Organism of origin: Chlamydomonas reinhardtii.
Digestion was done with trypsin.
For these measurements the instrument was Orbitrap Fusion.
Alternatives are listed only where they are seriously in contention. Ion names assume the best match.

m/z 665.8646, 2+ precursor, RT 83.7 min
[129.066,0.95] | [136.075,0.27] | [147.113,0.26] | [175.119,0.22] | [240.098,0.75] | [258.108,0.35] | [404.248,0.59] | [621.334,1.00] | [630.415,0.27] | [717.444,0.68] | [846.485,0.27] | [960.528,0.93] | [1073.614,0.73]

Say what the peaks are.
147.113 -> y1 +K; 404.248 -> y4 +TGV; 630.415 -> y6 +LL; 717.444 -> y7 +S; 846.485 -> y8 +E; 960.528 -> y9 +N; 1073.614 -> y10 +I; 258.108 -> b2 +EQ; 240.098 -> b2-H2O

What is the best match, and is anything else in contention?
1) EQINESLLTGVK: almost certain

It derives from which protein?
Uncharacterized protein (CHLRE_10g419050v5, A0A2K3D909), residues 277 to 288.

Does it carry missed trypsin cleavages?
No.